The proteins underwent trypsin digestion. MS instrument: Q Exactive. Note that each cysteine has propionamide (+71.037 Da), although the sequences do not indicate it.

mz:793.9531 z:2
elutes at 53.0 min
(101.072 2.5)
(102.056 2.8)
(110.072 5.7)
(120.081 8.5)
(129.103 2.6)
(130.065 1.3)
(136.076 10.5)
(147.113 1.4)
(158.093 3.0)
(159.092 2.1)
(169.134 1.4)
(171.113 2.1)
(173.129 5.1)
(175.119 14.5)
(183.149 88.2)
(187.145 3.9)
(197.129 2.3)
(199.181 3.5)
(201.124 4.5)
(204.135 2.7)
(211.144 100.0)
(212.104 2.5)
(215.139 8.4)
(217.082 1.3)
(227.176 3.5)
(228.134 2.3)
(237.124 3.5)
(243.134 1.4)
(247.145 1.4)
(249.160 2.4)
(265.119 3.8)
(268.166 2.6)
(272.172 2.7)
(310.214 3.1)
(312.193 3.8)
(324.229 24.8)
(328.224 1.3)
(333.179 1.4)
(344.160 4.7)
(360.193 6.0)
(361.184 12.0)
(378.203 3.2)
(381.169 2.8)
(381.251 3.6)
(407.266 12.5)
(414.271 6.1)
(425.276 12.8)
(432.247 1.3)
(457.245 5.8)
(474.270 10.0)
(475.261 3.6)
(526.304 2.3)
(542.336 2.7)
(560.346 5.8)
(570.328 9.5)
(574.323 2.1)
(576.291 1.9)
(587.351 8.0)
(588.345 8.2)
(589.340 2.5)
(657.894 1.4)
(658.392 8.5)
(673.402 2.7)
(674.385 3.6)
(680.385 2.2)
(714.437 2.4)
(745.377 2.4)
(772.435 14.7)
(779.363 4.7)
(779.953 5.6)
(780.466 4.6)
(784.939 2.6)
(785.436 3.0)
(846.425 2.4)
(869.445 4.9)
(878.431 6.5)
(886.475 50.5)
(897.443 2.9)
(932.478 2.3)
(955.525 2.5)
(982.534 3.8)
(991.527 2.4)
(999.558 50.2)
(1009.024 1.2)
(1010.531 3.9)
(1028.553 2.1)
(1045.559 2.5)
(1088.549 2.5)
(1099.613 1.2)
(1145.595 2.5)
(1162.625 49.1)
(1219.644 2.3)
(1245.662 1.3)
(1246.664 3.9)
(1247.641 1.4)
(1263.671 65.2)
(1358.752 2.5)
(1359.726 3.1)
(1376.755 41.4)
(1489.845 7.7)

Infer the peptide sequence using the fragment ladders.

The precursor appears at m/z 793.9531 with charge 2+; its neutral mass is 1585.892 Da.

y-ion series, C-terminus onward, starting at 19.018 (water plus a proton):
y1 175.119: +156.101 = R
y ion 361.184: +186.065 = a gap (could be W, or A + D, or E + G, in either order)
y ion 474.270: +113.086 = L/I
y ion 587.351: +113.081 = L/I
y ion 658.392: +71.041 = A
y ion 772.435: +114.043 = N
y ion 886.475: +114.040 = N
y ion 999.558: +113.083 = L/I
y ion 1162.625: +163.067 = Y
y ion 1263.671: +101.046 = T
y ion 1376.755: +113.084 = L/I
y ion 1489.845: +113.090 = L/I
Last y ion to MH+: 97.05 = P

Start at 1.007 (a proton) and follow the b series from the N-terminus:
b2 211.144: +210.137 = a gap (could be L/I + P, in either order)
b3 324.229: +113.085 = L/I
b4 425.276: +101.047 = T
b5 588.345: +163.069 = Y

These steps get as far as PLLTYLNNALL[186.065 Da]R, leaving the gaps open. L stands for leucine or isoleucine, which have the same mass.

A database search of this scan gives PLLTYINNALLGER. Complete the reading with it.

The gap of 186.065 is GE, calculated 186.064.
Its calculated mass is 1585.883 Da, and the precursor gives 1585.892.

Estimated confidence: 0.99
Explained peaks:
- 175.119: y1
- 361.184: y3
- 474.270: y4
- 587.351: y5
- 658.392: y6
- 772.435: y7
- 886.475: y8
- 999.558: y9
- 1162.625: y10
- 1263.671: y11
- 1376.755: y12
- 1489.845: y13
- 211.144: b2
- 324.229: b3
- 425.276: b4
- 588.345: b5
- 158.093: y1-NH3
- 344.160: y3-NH3
- 457.245: y4-NH3
- 378.203: y7-NH3 2+
- 869.445: y8-NH3
- 1145.595: y10-NH3
- 1245.662: y11-H2O
- 1358.752: y12-H2O
- 1359.726: y12-NH3
- 407.266: b4-H2O
- 570.328: b5-H2O
- 982.534: b9-H2O
- 183.149: a2
- 560.346: a5
- 784.939: precursor-H2O 2+
- 785.436: precursor-NH3 2+
- 171.113: int LG
- 187.145: int LT-CO
- 197.129: int LT-H2O
- 199.181: int LL-CO
- 215.139: int LT
- 227.176: int LL
- 228.134: int IN
- 237.124: int TY-CO
- 265.119: int TY
- 310.214: int LLT-H2O
- 328.224: int LLT
- 102.056: imm. E
- 136.076: imm. Y